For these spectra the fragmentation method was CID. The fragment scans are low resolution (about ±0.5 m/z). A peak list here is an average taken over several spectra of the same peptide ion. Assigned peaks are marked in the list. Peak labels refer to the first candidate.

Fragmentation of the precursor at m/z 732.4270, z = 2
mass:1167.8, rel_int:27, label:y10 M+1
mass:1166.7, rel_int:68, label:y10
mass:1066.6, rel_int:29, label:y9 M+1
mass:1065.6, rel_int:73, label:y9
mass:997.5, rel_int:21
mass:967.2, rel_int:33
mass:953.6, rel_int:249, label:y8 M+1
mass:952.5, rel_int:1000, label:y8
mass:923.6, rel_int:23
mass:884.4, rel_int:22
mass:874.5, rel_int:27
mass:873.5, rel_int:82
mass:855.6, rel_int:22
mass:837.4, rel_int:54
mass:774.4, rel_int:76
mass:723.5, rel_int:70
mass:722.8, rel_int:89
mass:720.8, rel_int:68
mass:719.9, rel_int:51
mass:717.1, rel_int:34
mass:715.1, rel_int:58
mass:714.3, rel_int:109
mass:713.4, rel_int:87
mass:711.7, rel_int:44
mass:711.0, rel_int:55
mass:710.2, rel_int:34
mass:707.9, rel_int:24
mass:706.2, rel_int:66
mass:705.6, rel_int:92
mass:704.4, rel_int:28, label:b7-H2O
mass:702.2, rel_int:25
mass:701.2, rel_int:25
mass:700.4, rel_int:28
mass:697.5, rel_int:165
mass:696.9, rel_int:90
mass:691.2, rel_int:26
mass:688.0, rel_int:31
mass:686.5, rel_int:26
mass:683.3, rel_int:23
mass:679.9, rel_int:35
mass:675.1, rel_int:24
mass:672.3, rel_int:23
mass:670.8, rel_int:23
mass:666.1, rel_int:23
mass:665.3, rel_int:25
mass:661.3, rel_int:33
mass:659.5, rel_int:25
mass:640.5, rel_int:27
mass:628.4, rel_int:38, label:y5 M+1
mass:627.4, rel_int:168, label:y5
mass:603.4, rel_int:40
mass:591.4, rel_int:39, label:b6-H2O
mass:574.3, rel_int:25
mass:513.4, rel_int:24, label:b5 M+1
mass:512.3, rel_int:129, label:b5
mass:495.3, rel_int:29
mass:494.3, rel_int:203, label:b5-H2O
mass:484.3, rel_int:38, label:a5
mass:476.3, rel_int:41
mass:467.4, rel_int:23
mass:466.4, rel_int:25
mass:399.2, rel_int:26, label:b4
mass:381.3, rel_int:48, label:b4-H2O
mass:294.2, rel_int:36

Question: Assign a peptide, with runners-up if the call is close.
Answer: SPITLPLDPEIIR (99%)